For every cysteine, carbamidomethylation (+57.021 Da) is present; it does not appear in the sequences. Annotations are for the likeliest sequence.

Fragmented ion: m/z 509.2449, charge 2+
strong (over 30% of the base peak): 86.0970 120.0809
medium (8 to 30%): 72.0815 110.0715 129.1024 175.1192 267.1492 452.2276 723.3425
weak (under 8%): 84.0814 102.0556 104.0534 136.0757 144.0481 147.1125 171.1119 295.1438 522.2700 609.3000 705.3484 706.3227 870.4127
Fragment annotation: Imm-F 120.0809, y(6)+ 723.3425, a(2)+ 267.1492, y(1)+ 175.1192, y(5)+ 609.3000, b(2)+ 295.1438, y(7)+ 870.4127, y(6)-NH3+ 706.3227, Imm-E 102.0556, y(4)+ 522.2700
Likeliest peptide: FFNSFAER
Posterior probability: 99%
Modifications: none; Molecular formula: C48H64N12O13; Calculated mass: 1016.4716 Da; Bonds covered: 5 of 7; Protein: Transcriptional regulator, AraC family (PP_1313, Q88N99); Residues: 118-125; Protein's organism: Pseudomonas putida; Measured neutral mass: 1016.475 Da

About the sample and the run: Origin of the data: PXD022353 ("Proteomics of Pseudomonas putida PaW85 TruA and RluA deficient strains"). Sample organism: Pseudomonas putida KT2440. Peptides were produced with trypsin as the protease. MS/MS acquired on LTQ Orbitrap XL.